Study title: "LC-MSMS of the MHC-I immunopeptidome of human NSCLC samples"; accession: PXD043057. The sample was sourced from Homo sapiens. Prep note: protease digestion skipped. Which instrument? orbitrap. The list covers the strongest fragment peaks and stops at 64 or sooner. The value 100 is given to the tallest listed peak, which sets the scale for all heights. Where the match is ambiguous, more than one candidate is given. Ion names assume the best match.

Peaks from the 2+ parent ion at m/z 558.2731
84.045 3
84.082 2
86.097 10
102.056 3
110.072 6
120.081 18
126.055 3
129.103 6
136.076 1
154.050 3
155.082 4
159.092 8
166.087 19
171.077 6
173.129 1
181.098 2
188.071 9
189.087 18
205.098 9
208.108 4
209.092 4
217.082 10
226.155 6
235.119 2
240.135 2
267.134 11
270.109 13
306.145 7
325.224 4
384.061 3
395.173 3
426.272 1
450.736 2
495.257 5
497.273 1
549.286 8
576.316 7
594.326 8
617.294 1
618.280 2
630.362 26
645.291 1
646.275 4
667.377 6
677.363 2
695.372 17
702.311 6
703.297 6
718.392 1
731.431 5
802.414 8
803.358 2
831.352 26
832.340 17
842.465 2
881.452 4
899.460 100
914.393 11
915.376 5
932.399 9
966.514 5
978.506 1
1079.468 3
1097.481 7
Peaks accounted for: E-H2O immonium 84.045, K-NH3 immonium 84.082, E immonium 102.056, W immonium 159.092, a2 189.087, y1 205.098, b2 217.082, int. PGD 270.109, y2 306.145, int. PKV 325.224, int. PKVT 426.272, int. PGDPK 495.257, int. PGDPKV 594.326, y5 630.362, y7 802.414, y8-H2O 881.452, y8 899.460
Candidates:
* SEPGDPKVTW	0.99
PTMs: none
Calculated monoisotopic mass: 1114.5295 Da
From protein: Rho GTPase-activating protein 31 (ARHGAP31, Q2M1Z3)
Position in protein: 1135-1144
Taxon: Homo sapiens
Measured neutral mass: 1114.532 Da